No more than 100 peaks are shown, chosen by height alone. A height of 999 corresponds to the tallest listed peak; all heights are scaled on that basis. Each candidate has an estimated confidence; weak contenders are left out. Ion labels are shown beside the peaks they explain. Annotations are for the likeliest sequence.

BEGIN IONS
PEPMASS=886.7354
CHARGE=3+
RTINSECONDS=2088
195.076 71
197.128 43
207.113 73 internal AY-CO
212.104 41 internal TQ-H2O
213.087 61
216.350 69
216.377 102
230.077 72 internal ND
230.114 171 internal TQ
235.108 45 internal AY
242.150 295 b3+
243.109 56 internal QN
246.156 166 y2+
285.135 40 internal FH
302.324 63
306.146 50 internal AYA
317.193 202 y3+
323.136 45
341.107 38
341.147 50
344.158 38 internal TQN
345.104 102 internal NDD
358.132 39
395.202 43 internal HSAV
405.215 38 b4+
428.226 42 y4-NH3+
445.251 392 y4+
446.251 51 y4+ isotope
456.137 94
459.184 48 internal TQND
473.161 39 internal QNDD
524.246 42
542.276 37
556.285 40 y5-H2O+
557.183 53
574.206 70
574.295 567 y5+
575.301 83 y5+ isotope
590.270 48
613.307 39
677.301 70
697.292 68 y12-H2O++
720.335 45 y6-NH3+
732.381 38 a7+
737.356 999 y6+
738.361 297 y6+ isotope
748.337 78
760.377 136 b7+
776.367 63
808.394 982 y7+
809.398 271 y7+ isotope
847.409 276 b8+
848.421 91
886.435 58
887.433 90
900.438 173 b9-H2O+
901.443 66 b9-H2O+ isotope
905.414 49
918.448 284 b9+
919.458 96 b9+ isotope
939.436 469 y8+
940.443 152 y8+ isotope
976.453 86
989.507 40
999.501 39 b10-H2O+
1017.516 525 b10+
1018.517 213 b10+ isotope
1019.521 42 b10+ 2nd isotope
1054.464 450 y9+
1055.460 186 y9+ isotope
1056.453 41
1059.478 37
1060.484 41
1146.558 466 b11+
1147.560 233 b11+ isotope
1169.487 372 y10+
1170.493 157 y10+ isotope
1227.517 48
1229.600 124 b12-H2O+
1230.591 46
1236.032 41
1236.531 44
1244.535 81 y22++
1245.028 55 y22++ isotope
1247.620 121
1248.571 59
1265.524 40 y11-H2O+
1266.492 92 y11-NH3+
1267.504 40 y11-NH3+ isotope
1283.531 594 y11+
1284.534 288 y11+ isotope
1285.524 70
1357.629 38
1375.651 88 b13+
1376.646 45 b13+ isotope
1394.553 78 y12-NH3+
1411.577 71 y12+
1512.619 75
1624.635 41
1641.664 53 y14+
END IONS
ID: AVAYAFHSAVETQNDDMAYEQAAR
Assignment confidence: 0.99
Alternatives: none in contention
PTMs: none | Intensity explained: 83% | Stretches of unproven order: A1-V2, A5-H7, A23-R24

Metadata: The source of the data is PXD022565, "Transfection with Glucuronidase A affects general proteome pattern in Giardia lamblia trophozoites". organism=Giardia duodenalis assemblage B. Protease for the digest: trypsin. Mass spectrometer: Q Exactive HF. Fragmentation method: HCD.